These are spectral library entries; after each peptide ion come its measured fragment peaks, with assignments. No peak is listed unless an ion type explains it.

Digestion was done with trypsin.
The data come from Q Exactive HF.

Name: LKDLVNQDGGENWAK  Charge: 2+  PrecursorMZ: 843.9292
129.102	100	y1-18
130.086	14	y1-17
147.113	33	y1
159.091	18	imm W
200.139	4	y2-18
201.124	14	y2-17
218.150	18	y2
242.185	19	b2
328.186	5	internal DLV
357.213	27	b3
404.229	10	y3
518.277	10	y4
569.366	10	b5
761.354	22	y7
876.386	15	y8
987.416	8	y9-17
1101.463	5	y10-17
1118.486	25	y10
1445.649	11	y13
Confidence in the match: high

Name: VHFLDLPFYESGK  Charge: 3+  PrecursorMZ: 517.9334
110.071	38	imm H
120.081	40	imm F
129.102	37	y1-18
130.086	15	y1-17
136.075	49	imm Y
147.112	26	y1
183.149	6	internal LP-28
186.123	9	y2-18
204.134	29	y2
209.139	11	a2
211.144	4	internal LP
217.133	52	internal PF-28
233.164	8	internal FL-28
237.134	100	b2
245.128	30	internal PF
257.139	7	internal HF-28
261.159	4	internal FL
265.118	9	internal YE-28
273.156	5	y3-18
283.143	19	internal FY-28
285.134	22	internal HF
291.166	86	y3
293.112	15	internal YE
311.138	12	internal FY
376.187	13	internal FLD
380.145	5	internal YES
384.202	52	b3
398.218	5	internal HFL
402.197	24	y4-18
408.192	11	internal PFY
414.199	25	y7^2+
420.208	33	y4
440.179	6	internal FYE
489.270	4	internal FLDL
497.286	9	b4
513.244	30	internal HFLD
537.231	9	internal PFYE
583.271	73	y5
594.305	6	b5-18
612.313	76	b5
697.403	15	a6
707.382	4	b6-18
725.396	42	b6
730.338	60	y6
827.391	32	y7
Confidence in the match: high

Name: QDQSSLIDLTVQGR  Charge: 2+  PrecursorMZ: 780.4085
175.119	32	y1
187.144	14	internal LT-28
197.129	27	internal LT-18
199.181	19	internal LI-28
200.139	36	internal VQ-28
201.123	13	internal SL
215.139	29	internal LT
216.097	15	a2
226.082	43	b2-18
227.065	22	b2-17
227.175	14	internal LI
228.134	35	internal VQ
232.140	17	y2
244.093	46	b2
354.137	14	b3-18
355.123	50	b3-17
360.197	25	y3
372.149	18	b3
459.269	18	y4
560.315	44	y5
673.399	79	y6
771.397	26	precursor-18^2+
788.425	100	y7
901.510	82	y8
1014.592	36	y9
1101.622	45	y10
1188.657	43	y11
Confidence in the match: high

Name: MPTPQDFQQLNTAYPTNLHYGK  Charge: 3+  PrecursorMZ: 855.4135
198.087	15	internal NT-18
204.134	11	y2
216.098	22	internal NT
226.119	9	internal PQ
228.134	10	internal LN
301.129	13	internal HY
313.151	10	internal PTN
330.151	23	b3
341.146	16	internal PQD
367.197	17	y3
426.235	12	internal PTNL
465.246	23	y8^2+
504.256	34	y4
555.260	14	b5
563.294	26	internal PTNLH
616.272	12	internal PQDFQ
670.285	35	b6
726.355	33	internal PTNLHY
731.388	12	y6
744.334	12	internal PQDFQQ
817.353	20	b7
832.430	13	y7
911.469	12	y8-18
912.459	9	y8-17
929.483	100	y8
1056.454	10	b9-17
1073.472	40	b9
1092.542	32	y9
1163.585	18	y10
1264.625	10	y11
1378.687	13	y12
Confidence in the match: fairly high

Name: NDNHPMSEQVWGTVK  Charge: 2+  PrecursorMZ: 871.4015
129.102	38	y1-18
130.086	26	y1-17
147.113	49	y1
159.091	61	imm W
224.114	19	internal NH-28
230.077	37	b2
235.120	12	internal HP
246.181	27	y2
252.108	21	internal NH
316.130	10	internal PMS
327.142	15	internal WGT-18
344.120	18	b3
345.153	15	internal WGT
347.229	12	y3
386.241	13	y4-18
404.249	40	y4
445.173	8	internal PMSE
453.183	69	a4
464.150	17	b4-17
481.177	64	b4
527.205	8	b9^2+
572.313	7	y5-18
590.330	57	y5
631.312	8	y11^2+
672.300	29	internal PMSEQV
689.401	14	y6
690.838	11	y12-18^2+
709.269	9	b6
814.381	9	y14^2+
817.454	8	y7
862.881	12	precursor-17^2+
925.343	12	b8
1033.525	20	y9
1036.369	12	b9-17
1053.403	35	b9
1135.451	18	b10-17
1152.472	47	b10
1164.571	14	y10
1243.614	14	y11-18
1261.625	100	y11
1338.548	8	b11
Confidence in the match: high